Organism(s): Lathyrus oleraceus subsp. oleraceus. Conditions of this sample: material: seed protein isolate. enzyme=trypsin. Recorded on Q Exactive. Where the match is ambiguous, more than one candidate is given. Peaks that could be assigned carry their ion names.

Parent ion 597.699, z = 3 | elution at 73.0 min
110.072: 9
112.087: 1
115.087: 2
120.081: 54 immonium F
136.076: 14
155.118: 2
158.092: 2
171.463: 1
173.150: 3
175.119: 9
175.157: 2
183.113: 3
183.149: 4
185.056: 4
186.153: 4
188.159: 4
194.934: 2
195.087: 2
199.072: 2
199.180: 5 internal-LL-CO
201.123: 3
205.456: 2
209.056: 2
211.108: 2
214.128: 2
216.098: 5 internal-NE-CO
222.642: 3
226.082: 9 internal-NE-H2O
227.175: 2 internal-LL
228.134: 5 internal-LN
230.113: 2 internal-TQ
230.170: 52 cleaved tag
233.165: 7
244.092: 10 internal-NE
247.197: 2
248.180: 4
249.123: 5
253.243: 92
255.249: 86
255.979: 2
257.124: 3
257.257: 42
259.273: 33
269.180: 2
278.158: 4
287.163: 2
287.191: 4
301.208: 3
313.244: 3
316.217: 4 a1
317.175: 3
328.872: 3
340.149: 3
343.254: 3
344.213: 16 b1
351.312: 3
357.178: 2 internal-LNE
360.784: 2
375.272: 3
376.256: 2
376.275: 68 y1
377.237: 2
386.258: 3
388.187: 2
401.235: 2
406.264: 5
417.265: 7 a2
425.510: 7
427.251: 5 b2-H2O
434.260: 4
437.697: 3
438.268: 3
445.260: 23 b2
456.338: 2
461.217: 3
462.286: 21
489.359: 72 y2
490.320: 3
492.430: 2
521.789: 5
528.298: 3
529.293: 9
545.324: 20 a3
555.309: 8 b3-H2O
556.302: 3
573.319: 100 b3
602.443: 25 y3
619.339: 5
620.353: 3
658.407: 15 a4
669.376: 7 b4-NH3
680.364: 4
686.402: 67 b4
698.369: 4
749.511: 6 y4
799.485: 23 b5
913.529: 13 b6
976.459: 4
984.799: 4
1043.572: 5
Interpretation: (tmt)-NTQLLNEFIIK(tmt) (99%)
Formula: C77[13C]8H141N17[15N]2O22
Calculated monoisotopic mass: 1790.0708 Da
Intensity explained: 55%
Bond coverage: 10 of 10
Taxon: Pisum sativum